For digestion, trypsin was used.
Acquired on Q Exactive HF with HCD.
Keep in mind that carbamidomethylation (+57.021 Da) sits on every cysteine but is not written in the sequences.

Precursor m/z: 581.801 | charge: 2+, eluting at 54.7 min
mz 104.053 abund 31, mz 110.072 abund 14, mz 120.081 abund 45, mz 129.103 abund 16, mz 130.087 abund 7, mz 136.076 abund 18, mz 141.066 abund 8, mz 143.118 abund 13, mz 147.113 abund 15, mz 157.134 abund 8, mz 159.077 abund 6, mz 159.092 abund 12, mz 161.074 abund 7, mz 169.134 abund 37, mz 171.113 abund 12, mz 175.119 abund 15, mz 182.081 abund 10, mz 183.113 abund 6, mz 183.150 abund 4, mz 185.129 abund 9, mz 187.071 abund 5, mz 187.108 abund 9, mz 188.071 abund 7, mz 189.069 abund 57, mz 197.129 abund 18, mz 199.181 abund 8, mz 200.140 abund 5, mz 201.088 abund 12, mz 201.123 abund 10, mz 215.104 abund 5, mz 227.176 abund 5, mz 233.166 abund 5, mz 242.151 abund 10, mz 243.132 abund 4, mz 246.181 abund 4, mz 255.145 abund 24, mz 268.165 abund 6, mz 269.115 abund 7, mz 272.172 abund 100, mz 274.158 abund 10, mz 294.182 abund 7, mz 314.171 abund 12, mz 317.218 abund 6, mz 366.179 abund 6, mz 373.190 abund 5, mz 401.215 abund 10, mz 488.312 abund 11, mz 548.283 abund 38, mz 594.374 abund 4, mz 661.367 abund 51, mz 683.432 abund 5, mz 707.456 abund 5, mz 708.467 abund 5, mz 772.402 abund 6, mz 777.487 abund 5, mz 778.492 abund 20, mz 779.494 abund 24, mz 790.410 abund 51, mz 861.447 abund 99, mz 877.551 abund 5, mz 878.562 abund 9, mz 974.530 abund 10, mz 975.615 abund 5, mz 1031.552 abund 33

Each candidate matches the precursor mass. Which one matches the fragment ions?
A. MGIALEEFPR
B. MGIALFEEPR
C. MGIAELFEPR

Answer: C
Compare the matched b and y ions: 9 for A, 9 for B and 11 for C.

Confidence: 0.99
Matched peaks: y1 +R 175.119, y2 +P 272.172, y3 +E 401.215, y4 +F 548.283, y5 +L 661.367, y6 +E 790.410, y7 +A 861.447, y8 +I 974.530, y9 +G 1031.552, b2 +MG 189.069, b4 +IA 373.190, y2-NH3 255.145, y6-H2O 772.402, a2 161.074, a3 274.158, internal GI-CO 143.118, internal IA-CO 157.134, internal GI 171.113, internal IA 185.129, internal AE 201.088, internal GIA 242.151, internal EL 243.132, internal IAE 314.171, Imm-M 104.053, Imm-F 120.081